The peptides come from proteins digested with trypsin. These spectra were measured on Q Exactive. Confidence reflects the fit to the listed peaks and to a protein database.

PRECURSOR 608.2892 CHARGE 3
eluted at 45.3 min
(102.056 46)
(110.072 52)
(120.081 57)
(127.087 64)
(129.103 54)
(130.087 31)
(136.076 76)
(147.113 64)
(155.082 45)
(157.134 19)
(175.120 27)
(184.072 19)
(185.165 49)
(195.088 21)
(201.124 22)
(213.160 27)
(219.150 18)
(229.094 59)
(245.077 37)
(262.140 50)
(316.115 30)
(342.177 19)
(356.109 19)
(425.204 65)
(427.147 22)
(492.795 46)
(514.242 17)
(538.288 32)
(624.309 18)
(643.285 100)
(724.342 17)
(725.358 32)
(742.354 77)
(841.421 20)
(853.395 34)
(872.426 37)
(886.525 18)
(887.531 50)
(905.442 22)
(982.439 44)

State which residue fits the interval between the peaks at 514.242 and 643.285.
They sit 129.043 apart, and that matches glutamate (E) (residue mass 129.043).

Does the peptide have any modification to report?
No, none to report.

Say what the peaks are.
147.11  y1
262.14  y2
425.20  y3
538.29  y4
853.40  y7
982.44  y8
514.24  b5
643.29  b6
742.35  b7
841.42  b8
130.09  y1-NH3
724.34  b7-H2O
129.10  a2
195.09  GH internal
245.08  ED internal
316.12  DEA internal
102.06  immonium E
110.07  immonium H
136.08  immonium Y

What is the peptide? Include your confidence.
VGHGYEVVEDEALYDK (confident)